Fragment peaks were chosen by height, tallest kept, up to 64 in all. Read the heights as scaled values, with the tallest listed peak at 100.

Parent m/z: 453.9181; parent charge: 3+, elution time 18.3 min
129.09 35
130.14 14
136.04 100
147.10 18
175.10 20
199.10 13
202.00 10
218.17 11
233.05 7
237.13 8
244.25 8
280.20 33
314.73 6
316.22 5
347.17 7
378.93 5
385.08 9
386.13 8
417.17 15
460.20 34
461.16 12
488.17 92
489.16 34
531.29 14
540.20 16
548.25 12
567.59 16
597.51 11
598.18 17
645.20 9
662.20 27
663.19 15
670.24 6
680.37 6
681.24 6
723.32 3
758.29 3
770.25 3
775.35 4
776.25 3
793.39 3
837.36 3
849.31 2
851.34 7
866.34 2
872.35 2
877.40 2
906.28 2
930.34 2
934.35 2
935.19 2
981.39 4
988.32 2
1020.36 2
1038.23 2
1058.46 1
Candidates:
#1 RPYAPINSNSIK - confident, 99%
Modified residues: none
Elemental formula: C60H98N18O18
Calculated monoisotopic mass: 1358.7306 Da
Explained intensity: 64%
Order taken from the database: R1-Y3, S10-I11
Ions assigned:
129.09: a1
136.04: Imm-Y
147.10: y1
237.13: b2-NH3
347.17: y3
417.17: b3
460.20: a4
461.16: y4
488.17: b4
489.16: b4 iso1
531.29: y5-NH3
548.25: y5
598.18: b11-H2O 2+
662.20: y6
663.19: y6 iso1
680.37: b6-H2O
758.29: y7-NH3
775.35: y7
872.35: y8

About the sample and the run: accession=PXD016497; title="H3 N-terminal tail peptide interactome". Origin (species): Xenopus laevis. Conditions of this sample: material: egg extract; extract: biotinylated H3.3 N-terminal tail peptide pull-down, streptavidin beads. Proteins were proteolysed with trypsin. Measured on Orbitrap Fusion (HCD). MS2 resolution: low (0.5 m/z tolerance).